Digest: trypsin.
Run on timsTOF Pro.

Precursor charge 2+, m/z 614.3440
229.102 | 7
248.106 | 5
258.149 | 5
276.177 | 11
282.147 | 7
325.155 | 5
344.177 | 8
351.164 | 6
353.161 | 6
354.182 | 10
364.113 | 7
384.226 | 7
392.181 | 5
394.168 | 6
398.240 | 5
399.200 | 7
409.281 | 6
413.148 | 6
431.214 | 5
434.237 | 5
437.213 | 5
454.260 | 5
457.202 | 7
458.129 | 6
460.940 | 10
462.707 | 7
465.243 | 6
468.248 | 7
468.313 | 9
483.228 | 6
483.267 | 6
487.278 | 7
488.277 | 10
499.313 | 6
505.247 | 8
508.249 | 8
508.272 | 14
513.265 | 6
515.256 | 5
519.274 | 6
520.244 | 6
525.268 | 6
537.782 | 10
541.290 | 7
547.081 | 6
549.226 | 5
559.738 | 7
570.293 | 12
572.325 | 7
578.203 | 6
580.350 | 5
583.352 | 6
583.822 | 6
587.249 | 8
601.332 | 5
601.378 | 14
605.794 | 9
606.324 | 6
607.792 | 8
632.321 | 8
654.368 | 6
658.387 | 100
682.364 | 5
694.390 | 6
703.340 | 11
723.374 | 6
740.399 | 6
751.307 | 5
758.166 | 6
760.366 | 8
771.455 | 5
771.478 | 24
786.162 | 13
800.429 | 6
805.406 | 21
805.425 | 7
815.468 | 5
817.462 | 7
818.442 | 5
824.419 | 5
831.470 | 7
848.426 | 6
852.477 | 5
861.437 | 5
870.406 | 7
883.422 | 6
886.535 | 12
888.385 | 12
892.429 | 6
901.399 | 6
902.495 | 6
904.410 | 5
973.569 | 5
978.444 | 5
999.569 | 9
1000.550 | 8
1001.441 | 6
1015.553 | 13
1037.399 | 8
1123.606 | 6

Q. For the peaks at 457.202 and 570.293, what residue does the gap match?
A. The peaks are 113.091 apart, matching leucine or isoleucine (L/I) with residue mass 113.084.

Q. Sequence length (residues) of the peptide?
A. Its length is 11 residues.

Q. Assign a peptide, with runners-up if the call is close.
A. DLNNLGINVQK, 99%

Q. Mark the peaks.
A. {"y2-NH3": 258.149, "b3-H2O": 325.155, "int(GINV)": 384.226, "int(NLGI)": 398.240, "int(NNLG)": 399.200, "b4": 457.202, "y4": 488.277, "b5": 570.293, "y5": 601.378, "y6": 658.387, "b7-NH3": 723.374, "b7": 740.399, "y7": 771.478, "y9": 999.569}

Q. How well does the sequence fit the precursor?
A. Against the calculated m/z of 614.3382, the error is +9.4 ppm.

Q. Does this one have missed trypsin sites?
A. None.